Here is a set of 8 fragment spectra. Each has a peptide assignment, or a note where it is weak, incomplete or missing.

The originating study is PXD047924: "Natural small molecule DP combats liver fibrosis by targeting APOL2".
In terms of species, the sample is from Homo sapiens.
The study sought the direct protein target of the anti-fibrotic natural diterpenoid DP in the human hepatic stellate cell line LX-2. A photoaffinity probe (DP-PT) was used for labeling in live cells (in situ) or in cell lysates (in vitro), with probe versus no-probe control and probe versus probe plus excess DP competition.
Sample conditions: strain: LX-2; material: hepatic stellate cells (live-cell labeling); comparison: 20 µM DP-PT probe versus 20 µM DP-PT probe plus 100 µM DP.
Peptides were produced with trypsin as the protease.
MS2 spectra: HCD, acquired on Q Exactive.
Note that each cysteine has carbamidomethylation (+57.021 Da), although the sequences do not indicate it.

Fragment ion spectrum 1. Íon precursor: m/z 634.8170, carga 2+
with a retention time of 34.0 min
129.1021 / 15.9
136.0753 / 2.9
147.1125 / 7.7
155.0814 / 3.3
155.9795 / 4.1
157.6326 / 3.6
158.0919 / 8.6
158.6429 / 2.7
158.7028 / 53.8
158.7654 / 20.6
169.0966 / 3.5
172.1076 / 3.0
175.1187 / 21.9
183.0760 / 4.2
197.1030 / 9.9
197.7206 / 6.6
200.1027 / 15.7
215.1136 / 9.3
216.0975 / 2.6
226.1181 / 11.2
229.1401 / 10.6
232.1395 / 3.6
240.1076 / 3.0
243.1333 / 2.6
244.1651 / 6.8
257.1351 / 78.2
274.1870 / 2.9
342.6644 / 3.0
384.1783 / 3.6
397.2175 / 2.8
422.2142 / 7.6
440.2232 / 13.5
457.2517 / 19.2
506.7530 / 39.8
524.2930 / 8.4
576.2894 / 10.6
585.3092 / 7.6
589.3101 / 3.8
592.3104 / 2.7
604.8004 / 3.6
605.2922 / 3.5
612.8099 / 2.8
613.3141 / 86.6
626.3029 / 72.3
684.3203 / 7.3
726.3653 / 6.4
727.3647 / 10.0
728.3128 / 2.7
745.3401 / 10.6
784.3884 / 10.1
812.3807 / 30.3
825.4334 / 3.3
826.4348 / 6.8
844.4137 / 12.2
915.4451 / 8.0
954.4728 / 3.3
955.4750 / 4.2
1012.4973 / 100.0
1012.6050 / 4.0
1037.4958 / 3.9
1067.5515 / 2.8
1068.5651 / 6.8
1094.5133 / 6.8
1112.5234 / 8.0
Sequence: [Carbamyl]-GRPAVCQPQGR, moderate, 70%
Precursor neutral mass: 1267.619 Da
Fragment matches: y1-NH3 (158.09), internal-PA (169.10), y1 (175.12), y2-NH3 (215.11), internal-QP (226.12), a2 (229.14), y2 (232.14), b2-NH3 (240.11), b2 (257.14), b6++ (342.66), y4-NH3 (440.22), y4 (457.25), y9++ (506.75), b5 (524.29), y10-NH3++ (576.29), y5 (585.31), parent-NH3++ (626.30), b6 (684.32), y6-NH3 (728.31), y6 (745.34), a7 (784.39), b7 (812.38), y7 (844.41), y8 (915.45), y9 (1012.50), b9 (1037.50), b10 (1094.51)

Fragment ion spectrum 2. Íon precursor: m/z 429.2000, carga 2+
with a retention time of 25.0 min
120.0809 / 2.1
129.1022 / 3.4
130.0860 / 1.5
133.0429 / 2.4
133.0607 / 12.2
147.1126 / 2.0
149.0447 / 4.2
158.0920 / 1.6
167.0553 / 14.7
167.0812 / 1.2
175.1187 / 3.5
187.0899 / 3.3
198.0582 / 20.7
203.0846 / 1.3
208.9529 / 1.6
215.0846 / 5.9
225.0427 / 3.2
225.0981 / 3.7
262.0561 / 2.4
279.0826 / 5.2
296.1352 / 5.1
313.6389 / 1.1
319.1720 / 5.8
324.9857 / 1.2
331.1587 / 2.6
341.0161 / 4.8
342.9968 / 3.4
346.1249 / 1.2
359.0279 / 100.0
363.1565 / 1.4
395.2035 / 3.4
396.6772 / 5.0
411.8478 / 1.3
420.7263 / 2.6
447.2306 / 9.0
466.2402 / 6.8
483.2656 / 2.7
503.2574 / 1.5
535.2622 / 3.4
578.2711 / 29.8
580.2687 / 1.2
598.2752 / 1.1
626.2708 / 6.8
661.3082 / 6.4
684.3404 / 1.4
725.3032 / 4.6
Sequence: SHAVACVN, moderate, 80%
Precursor neutral mass: 856.385 Da
Fragment matches: C(cam) immonium (133.04), y1 (133.06), b2 (225.10), b3 (296.14), b6++ (313.64), b4 (395.20), b5 (466.24), a6 (598.28), b6 (626.27)

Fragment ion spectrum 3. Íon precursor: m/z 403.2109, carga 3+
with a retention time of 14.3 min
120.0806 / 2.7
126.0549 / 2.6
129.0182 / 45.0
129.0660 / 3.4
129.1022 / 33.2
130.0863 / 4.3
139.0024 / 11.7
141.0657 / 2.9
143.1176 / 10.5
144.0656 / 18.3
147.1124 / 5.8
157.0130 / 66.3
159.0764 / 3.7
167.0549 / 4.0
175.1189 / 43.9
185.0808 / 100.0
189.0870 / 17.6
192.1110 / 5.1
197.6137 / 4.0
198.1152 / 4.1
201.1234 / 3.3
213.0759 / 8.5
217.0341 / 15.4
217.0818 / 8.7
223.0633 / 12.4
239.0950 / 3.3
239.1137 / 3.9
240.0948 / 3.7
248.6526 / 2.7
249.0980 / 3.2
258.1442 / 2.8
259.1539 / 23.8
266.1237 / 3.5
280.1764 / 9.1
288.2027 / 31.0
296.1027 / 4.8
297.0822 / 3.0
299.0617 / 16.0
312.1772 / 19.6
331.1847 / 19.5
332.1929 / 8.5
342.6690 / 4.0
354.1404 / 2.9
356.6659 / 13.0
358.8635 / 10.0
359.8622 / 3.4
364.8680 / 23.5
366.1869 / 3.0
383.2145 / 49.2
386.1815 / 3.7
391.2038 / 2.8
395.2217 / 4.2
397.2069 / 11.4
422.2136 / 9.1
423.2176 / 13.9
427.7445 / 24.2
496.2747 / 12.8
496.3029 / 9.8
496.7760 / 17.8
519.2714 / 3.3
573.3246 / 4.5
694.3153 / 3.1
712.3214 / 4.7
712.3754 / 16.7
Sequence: DTHK[Methyl]SEIAHR, strong, 90%
PTMs: methylation on K4
Precursor neutral mass: 1206.611 Da
Fragment matches: y1 (175.12), a2 (189.09), y3++ (192.11), b2 (217.08), y4++ (248.65), y2 (312.18), y8+++ (331.18), b3 (354.14), b6++ (356.67), y9+++ (364.87), y3-NH3 (366.19), y3 (383.21), parent-H2O+++ (397.21), y7++ (427.74), y8++ (496.27), y4 (496.30), b6-H2O (694.32), b6 (712.32), y6 (712.38)

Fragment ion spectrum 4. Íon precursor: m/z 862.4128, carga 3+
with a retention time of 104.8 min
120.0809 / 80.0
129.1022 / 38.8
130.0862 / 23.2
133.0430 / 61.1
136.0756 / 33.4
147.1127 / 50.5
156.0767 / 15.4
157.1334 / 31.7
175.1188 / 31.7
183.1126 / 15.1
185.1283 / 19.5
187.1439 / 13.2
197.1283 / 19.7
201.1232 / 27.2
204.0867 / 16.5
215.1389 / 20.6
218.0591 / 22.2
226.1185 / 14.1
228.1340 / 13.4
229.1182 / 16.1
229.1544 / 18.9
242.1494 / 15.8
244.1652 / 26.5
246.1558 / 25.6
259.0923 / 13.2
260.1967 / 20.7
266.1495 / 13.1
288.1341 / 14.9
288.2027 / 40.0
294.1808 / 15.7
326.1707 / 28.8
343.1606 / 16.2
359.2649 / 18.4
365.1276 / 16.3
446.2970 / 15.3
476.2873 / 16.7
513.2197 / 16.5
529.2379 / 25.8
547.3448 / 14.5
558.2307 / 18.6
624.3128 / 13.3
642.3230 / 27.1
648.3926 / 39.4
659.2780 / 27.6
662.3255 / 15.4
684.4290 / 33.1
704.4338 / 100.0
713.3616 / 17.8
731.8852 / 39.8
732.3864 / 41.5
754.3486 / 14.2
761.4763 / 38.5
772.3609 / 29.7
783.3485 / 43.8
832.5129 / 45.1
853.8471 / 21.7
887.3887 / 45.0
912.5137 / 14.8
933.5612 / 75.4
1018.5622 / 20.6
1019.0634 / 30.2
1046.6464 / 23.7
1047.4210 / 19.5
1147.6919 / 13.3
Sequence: [Carbamyl]-TFHETLDCCGSSTLTALTTSVLK, moderate, 80%
Precursor neutral mass: 2584.217 Da
Fragment matches: F immonium (120.08), y1-H2O (129.10), y1-NH3 (130.09), C(cam) immonium (133.04), y1 (147.11), y4-NH3++ (215.14), y2 (260.20), y3 (359.26), y4 (446.30), y5 (547.34), b4 (558.23), y6 (648.39), b5 (659.28), b6-H2O (754.35), y7 (761.48), b6 (772.36), y8 (832.51), b7 (887.39), y9 (933.56), y10 (1046.65), b8 (1047.42), y11 (1147.69)

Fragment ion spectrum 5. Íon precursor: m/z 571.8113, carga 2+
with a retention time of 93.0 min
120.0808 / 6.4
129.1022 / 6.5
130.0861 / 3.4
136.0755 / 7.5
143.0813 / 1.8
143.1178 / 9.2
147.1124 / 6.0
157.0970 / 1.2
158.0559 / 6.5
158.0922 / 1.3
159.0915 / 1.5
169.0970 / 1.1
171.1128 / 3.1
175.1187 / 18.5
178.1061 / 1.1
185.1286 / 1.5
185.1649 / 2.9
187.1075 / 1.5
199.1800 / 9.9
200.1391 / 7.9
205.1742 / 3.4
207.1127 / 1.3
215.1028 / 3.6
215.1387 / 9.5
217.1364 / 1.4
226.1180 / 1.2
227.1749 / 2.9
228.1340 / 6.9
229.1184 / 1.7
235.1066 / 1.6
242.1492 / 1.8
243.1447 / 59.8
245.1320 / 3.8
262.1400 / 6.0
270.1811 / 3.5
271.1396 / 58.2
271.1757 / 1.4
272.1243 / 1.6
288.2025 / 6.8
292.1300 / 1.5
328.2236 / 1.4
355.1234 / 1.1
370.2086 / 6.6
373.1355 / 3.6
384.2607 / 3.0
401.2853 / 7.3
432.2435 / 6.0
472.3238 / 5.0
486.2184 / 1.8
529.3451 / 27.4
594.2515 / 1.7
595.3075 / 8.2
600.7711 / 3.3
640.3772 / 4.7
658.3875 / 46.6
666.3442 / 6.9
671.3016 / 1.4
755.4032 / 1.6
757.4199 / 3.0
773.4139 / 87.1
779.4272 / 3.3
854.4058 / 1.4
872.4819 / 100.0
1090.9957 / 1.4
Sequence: [Carbamyl]-GGIVDEGALLR, strong, 85%
PTMs: carbamylation on the N-terminus
Precursor neutral mass: 1141.608 Da
Fragment matches: internal-GI-CO (143.12), b2 (158.06), y1-NH3 (158.09), internal-GI (171.11), y1 (175.12), internal-AL (185.13), internal-VD-CO (187.11), internal-LL-CO (199.18), internal-VD (215.10), internal-LL (227.17), internal-GAL (242.15), a3 (243.14), internal-GIV (270.18), b3 (271.14), y2-NH3 (271.18), y2 (288.20), b4 (370.21), internal-DEGA (373.14), y3-NH3 (384.26), y3 (401.29), y4 (472.32), y5 (529.35), y6-H2O (640.38), y6 (658.39), b7 (671.30), y7-H2O (755.40), y7 (773.41), y8 (872.48)

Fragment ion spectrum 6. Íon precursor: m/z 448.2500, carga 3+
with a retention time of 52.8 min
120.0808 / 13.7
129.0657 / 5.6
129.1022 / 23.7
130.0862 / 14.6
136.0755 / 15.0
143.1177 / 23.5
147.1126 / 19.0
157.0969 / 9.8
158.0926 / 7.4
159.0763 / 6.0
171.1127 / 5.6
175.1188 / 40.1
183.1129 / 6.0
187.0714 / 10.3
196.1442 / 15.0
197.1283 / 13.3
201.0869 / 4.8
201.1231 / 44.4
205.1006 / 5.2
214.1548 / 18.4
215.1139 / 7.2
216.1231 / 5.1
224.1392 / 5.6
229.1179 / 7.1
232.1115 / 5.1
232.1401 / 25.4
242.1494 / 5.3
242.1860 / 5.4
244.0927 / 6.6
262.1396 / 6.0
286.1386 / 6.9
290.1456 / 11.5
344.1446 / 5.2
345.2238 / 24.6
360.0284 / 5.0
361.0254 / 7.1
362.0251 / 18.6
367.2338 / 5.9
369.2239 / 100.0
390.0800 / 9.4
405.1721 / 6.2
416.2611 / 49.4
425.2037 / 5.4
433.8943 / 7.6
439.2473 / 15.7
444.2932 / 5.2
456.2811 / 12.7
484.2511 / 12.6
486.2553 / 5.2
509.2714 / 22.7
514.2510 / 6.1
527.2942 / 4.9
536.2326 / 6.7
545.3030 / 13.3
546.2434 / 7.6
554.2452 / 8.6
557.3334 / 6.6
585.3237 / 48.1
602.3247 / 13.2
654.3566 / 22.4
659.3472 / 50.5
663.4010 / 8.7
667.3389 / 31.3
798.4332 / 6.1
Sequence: VK[Methyl]VDEVGGEALGR, moderate, 80%
Precursor neutral mass: 1341.728 Da
Fragment matches: y1-NH3 (158.09), y1 (175.12), y2-NH3 (215.11), y2 (232.14), internal-ALG (242.15), b2 (242.19), internal-GGE (244.09), internal-EVG (286.14), internal-VDE (344.14), y3 (345.22), y4 (416.26), b4 (456.28), internal-K[Methyl]VDE (486.26), y5-H2O (527.29), y5 (545.30), b5 (585.32), y6 (602.32), y7 (659.35), b8 (798.43)

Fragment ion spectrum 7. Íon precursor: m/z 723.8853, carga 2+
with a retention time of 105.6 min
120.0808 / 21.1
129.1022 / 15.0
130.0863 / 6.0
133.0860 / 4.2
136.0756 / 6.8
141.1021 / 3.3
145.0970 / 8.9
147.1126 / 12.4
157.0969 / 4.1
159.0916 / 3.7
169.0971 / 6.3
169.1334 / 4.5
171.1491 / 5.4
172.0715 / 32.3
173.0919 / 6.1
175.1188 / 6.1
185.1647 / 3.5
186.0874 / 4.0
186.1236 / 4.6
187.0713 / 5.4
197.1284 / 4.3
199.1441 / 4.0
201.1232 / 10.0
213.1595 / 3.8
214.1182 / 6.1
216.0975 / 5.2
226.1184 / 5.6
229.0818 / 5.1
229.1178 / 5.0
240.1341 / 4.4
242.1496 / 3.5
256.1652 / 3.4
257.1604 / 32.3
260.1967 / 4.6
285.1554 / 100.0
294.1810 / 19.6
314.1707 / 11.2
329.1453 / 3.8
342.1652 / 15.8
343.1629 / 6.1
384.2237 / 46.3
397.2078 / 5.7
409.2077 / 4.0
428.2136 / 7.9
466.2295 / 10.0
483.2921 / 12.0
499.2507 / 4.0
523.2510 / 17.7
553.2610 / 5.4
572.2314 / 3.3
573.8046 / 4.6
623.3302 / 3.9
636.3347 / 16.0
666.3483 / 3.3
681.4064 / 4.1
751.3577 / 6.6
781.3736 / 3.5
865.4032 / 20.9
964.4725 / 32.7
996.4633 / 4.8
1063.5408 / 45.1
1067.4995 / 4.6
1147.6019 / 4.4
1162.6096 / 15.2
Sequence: [Carbamyl]-GALVVVNDLGGDFK, strong, 90%
PTMs: carbamylation on the N-terminus
Precursor neutral mass: 1445.756 Da
Fragment matches: F immonium (120.08), y1-H2O (129.10), y1-NH3 (130.09), y1 (147.11), internal-VV-CO (171.15), b2 (172.07), internal-LV-CO (185.16), internal-VN-CO (186.12), internal-VV (199.14), internal-DL-CO (201.12), internal-LV (213.16), internal-VN (214.12), internal-DL (229.12), a3 (257.16), b3 (285.16), y2 (294.18), internal-VND (329.15), internal-NDL (343.16), b4 (384.22), y3 (409.21), internal-VVND (428.21), y4 (466.23), b5 (483.29), y5 (523.25), y6 (636.33), y7 (751.36), y8 (865.40), y9 (964.47), y10 (1063.54), y11 (1162.61)

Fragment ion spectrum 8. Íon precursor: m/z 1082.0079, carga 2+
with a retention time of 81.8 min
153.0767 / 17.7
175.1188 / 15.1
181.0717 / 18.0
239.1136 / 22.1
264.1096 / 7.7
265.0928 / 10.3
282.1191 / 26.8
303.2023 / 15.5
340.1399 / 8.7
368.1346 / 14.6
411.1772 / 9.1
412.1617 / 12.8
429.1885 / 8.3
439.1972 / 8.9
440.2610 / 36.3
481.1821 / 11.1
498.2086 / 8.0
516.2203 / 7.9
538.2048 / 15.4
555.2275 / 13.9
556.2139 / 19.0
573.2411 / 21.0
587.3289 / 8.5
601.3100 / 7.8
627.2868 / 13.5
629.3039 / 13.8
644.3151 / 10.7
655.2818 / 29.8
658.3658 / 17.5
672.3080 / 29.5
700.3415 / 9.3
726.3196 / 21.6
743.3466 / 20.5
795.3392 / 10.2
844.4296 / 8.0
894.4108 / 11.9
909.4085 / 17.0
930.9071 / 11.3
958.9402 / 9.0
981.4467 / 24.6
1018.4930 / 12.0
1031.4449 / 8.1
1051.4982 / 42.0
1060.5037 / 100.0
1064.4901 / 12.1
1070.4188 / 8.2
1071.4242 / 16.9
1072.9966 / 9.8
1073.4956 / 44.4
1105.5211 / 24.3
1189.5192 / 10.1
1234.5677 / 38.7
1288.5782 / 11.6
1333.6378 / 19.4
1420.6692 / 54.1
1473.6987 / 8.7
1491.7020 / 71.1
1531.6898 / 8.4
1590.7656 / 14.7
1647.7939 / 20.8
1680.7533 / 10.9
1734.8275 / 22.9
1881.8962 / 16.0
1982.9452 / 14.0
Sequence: [Carbamyl]-HTFSGVASVESSSGEAFHVGK, strong, 90%
PTMs: carbamylation on the N-terminus
Precursor neutral mass: 2162.001 Da
Fragment matches: a1 (153.08), b1 (181.07), b2-H2O (264.11), b2 (282.12), y3 (303.20), b3-H2O (411.18), b3 (429.19), y4 (440.26), b4-H2O (498.21), b4 (516.22), b5-H2O (555.23), b5 (573.24), y5 (587.33), a6 (644.32), y6 (658.37), b6 (672.31), b7 (743.35), y8 (844.43), b18++ (930.91), y10 (1018.49), parent-H2O++ (1073.00), parent-NH3++ (1073.50), y11 (1105.52), y12 (1234.57), y13 (1333.64), y14 (1420.67), y15-H2O (1473.70), y15 (1491.70), y16 (1590.77), y17 (1647.79), y18 (1734.83), y19 (1881.90), y20 (1982.95)